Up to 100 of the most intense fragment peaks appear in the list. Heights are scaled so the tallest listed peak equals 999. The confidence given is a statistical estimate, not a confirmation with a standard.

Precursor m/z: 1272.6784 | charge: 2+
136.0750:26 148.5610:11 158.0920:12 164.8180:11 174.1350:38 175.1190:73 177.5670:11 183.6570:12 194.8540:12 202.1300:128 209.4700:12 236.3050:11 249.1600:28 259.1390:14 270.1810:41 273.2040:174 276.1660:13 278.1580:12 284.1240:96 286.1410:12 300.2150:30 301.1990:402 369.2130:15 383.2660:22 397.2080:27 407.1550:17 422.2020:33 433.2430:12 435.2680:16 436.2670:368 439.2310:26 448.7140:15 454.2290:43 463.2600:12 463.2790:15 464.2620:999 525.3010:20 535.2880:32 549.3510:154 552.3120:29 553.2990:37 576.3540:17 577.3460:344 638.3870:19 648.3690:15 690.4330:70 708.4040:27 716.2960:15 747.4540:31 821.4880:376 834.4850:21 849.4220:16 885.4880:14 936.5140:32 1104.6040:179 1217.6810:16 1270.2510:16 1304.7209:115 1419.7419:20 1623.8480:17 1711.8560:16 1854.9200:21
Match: [iTRAQ4plex]-GVYIIGSSGFDSIPADLGVLYTR - 99%
Calculated monoisotopic mass: 2543.3393 Da
Mass error: +1.1 ppm
Matched intensity: 92%
Bond coverage: 19 of 22
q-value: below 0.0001
From protein: Saccharopine dehydrogenase-like oxidoreductase (Sccpdh, Q8R127)
Species: Mus musculus
Observed mass: 2543.342 Da
Identified fragments: y1 175.1190; y2 276.1660; y3 439.2310; y4 552.3120; y6 708.4040; y7 821.4880; y8 936.5140; y10 1104.6040; y11 1217.6810; y12 1304.7209; y13 1419.7419; y15 1623.8480; y18 1854.9200; b1 202.1300; b2 301.1990; b3 464.2620; b4 577.3460; b5 690.4330; b6 747.4540; b7 834.4850; y1-NH3 158.0920; y2-NH3 259.1390; y3-NH3 422.2020; y4-NH3 535.2880; a1 174.1350; a2 273.2040; a3 436.2670; a4 549.3510; internal LGV 270.1810; internal PAD 284.1240; internal DLG 286.1410; internal SIPA 369.2130; internal LGVL 383.2660; internal IPAD 397.2080; internal SGFD 407.1550; internal GVLY 433.2430; internal PADLG 454.2290; internal PADLGV 553.2990; imm(Y) 136.0750

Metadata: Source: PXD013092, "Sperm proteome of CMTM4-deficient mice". This one is from Mus musculus. Peptides were generated by digestion with trypsin. For these measurements the instrument was Q Exactive.